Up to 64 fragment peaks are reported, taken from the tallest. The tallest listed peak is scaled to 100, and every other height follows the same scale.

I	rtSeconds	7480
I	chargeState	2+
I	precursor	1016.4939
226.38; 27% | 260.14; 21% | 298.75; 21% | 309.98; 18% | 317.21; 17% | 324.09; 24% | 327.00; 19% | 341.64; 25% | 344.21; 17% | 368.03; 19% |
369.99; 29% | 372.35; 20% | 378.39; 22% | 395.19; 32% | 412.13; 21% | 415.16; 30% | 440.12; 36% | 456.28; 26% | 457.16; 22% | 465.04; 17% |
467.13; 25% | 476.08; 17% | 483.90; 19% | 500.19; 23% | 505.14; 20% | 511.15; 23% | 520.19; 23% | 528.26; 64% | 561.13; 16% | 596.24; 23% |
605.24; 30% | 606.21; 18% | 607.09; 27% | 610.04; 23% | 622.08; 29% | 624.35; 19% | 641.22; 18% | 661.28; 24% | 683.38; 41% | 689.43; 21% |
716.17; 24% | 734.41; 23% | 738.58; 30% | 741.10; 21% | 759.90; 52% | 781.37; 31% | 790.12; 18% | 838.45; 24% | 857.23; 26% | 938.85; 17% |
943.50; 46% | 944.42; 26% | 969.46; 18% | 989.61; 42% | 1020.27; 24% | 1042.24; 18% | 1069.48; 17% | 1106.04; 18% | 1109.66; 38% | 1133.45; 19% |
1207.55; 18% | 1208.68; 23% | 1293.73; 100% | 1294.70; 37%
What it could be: {"ADNNLLPSPS[Phospho]PQLTEDIK": "85%"}
Chemical formula: C84H139N22O34P | Monoisotopic mass: 2030.9562 Da | Precursor error: +8.4 ppm | Share of listed intensity explained: 29% | Cleavages seen: 8 of 17 | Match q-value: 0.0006 | From protein: Protein SQS1 (SQS1, P53866) | Position in protein: 336-353 | Organism: Saccharomyces cerevisiae | Precursor neutral mass: 2030.973 Da | Stretches of unproven order: A1-N4, P9-S10, P11-L13, T14-D16, I17-K18
Fragment matches: 260.14 = y2, 415.16 = b4, 500.19 = a5, 511.15 = b5-NH3, 528.26 = b5, 605.24 = y5, 624.35 = b6-NH3, 641.22 = b6, 738.58 = b7, 943.50 = y8, 944.42 = y8 13C, 1109.66 = y10-H3PO4, 1207.55 = y10, 1293.73 = y12-H3PO4

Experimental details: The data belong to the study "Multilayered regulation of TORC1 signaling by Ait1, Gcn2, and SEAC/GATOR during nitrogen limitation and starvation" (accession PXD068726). Organism(s): Saccharomyces cerevisiae. Proteins reduced/alkylated (TCEP, iodoacetamide), digested with LysC then trypsin, C18 desalted, phosphopeptides enriched with Ti(IV)-IMAC (flow-through kept for total protein); label-free LC-MS/MS on Orbitrap Fusion Lumos. Proteins were cut into peptides with trypsin. Measurements were performed with Orbitrap Fusion Lumos as the instrument. Fragment m/z values are accurate only to about 0.5.